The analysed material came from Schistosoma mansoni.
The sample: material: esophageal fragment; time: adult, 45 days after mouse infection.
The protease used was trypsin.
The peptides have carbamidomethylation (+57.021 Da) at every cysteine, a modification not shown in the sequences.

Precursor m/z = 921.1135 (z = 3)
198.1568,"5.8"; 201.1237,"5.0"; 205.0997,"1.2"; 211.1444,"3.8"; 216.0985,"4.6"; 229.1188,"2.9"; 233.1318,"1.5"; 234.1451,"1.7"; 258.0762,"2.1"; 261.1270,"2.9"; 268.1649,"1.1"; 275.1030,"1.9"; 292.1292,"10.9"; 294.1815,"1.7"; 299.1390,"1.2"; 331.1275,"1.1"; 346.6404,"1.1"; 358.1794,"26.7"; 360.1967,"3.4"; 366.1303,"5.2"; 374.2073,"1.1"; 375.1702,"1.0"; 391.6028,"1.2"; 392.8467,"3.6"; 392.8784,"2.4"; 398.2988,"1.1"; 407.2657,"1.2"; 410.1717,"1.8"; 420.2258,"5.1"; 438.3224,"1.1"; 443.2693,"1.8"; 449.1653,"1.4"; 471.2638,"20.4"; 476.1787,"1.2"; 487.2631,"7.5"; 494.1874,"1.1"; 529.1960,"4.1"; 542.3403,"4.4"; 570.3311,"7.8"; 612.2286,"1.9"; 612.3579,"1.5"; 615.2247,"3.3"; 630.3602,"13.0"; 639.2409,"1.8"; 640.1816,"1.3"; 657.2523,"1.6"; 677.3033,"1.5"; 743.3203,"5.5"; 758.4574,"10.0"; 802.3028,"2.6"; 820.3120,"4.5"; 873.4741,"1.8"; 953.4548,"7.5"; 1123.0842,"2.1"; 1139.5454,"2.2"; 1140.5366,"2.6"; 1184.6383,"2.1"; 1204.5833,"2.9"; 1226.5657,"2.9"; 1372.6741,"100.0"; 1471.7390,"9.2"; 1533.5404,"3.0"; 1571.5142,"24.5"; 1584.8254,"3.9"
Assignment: YQSDYYPIM(ox)IVPADESDKPIWSK
Assignment confidence: probable
Next best: nothing close
PTMs: oxidation on M9
Monoisotopic mass: 2760.2993 Da
Precursor error: +7.0 ppm
Backbone bonds with an ion: 13 of 22
Precursor neutral mass: 2760.319 Da
Annotation: 1372.6741 y12 | 358.1794 int PIM(ox) | 471.2638 int PIM(ox)I | 630.3602 y5 | 292.1292 b2 | 758.4574 y6 | 1471.7390 y13 | 570.3311 int PIM(ox)IV | 366.1303 int SDY | 420.2258 y3 | 216.0985 int QS | 820.3120 b6 | 529.1960 int SDYY | 1584.8254 y14 | 211.1444 int PI | 360.1967 int M(ox)IV | 615.2247 int PADESD | 1226.5657 b10-CH4SO | 1204.5833 y10 | 261.1270 int IM(ox) | 802.3028 b6-H2O | 275.1030 b2-NH3 | 873.4741 y7 | 639.2409 b5-H2O | 234.1451 y2 | 657.2523 b5 | 233.1318 int IM(ox)-CO | 476.1787 b4-H2O | 374.2073 int YPI | 494.1874 b4 | 268.1649 int VPA | 331.1275 int QSD